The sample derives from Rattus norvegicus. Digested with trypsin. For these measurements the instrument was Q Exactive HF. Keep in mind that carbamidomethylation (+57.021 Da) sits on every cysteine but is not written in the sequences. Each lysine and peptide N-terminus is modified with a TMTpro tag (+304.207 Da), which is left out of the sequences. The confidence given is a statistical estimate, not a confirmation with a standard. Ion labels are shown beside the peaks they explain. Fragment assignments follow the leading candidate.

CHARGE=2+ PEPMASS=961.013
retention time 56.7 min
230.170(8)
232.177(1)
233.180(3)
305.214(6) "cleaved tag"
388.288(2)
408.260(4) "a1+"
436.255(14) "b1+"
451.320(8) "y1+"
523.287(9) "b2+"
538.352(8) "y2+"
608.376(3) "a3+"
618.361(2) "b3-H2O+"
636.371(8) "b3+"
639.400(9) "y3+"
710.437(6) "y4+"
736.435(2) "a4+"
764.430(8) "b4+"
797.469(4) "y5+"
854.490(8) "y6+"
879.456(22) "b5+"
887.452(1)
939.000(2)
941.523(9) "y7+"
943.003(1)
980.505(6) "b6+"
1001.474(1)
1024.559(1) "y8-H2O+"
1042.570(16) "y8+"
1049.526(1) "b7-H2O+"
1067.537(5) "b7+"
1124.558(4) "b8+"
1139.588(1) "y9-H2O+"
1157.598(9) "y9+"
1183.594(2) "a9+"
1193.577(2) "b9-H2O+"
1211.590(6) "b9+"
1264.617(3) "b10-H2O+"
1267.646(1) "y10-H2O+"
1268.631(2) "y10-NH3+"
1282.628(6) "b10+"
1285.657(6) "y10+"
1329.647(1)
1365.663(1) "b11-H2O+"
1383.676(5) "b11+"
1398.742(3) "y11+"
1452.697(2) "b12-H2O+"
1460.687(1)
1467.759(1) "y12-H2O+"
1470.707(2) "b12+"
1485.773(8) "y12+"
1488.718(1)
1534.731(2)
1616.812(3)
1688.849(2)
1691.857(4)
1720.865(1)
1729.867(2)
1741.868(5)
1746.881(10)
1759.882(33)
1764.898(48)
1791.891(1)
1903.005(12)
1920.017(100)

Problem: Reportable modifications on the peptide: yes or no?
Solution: No, there is none to report.

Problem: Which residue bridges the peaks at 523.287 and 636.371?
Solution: The spacing comes out at 113.084. That corresponds to leucine or isoleucine (L/I), residue mass 113.084.

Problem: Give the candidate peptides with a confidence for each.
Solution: MSLQDTSGSATSK (confidence 0.99)